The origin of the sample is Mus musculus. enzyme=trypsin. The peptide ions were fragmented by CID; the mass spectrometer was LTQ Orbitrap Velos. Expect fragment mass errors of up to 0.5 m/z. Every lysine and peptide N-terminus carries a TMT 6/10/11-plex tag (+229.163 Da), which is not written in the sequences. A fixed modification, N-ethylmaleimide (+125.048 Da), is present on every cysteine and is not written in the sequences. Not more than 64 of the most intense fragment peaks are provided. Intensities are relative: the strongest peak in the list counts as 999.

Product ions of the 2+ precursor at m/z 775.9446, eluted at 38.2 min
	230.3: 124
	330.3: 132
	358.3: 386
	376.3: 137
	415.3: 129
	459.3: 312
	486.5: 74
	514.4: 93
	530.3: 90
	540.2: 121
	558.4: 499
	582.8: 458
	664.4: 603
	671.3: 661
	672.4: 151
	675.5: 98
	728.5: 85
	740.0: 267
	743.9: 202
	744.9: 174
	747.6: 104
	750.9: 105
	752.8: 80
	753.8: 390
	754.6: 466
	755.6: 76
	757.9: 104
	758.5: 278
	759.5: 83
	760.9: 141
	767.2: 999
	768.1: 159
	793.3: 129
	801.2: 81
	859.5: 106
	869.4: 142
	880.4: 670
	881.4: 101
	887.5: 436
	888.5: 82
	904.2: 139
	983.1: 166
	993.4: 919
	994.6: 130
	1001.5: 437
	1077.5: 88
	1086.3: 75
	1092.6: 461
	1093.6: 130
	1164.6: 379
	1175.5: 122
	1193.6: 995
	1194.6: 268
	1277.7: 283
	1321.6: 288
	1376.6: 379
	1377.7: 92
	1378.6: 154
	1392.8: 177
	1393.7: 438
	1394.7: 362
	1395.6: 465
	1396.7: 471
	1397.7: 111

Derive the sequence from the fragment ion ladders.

Charge 2+ and m/z 775.9446 put the neutral mass of the precursor at 1549.875 Da.

The y series goes from the C-terminus, and its starting value is water plus a proton (19.018):
y ion 664.4: +645.4 = a gap, left open
y ion 793.3: +128.9 = E
y ion 880.4: +87.1 = S
y ion 993.4: +113.0 = L/I
y ion 1092.6: +99.2 = V
y ion 1193.6: +101.0 = T
From: last y ion; to: whole peptide (MH+); difference: 357.3 = Q with the terminal +229.16

From a start of one proton (1.007), the b ions read from the N-terminal end:
b1 358.3: +357.3 = Q with the terminal +229.16
b2 459.3: +101.0 = T
b3 558.4: +99.1 = V
b4 671.3: +112.9 = L/I
b5 758.5: +87.2 = S
b6 887.5: +129.0 = E
b7 1001.5: +114.0 = N
b8 1164.6: +163.1 = Y
b9 1277.7: +113.1 = L/I
b10 1376.6: +98.9 = V
From the last b ion up to MH+ less water: 156.3 = R

Sequence matched: QTVISENYLVR (theoretical mass 1549.867 Da). The steps do not tell L from I, so the letters chosen there are not shown by the ladders.

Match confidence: 99%
Ions assigned:
a_1	330.3
b_1	358.3
b_2	459.3
a_3	530.3
b_3-H2O	540.2
b_3	558.4
y_5	664.4
b_4	671.3
b_4 13C	672.4
b_5	758.5
b_5 13C	759.5
parent-H2O^2	767.2
y_6	793.3
a_6	859.5
b_6-H2O	869.4
y_7	880.4
y_7 13C	881.4
b_6	887.5
b_6 13C	888.5
y_8	993.4
y_8 13C	994.6
b_7	1001.5
y_9	1092.6
y_9 13C	1093.6
b_8	1164.6
y_10-H2O	1175.5
y_10	1193.6
y_10 13C	1194.6
b_9	1277.7
b_10	1376.6
b_10 13C	1377.7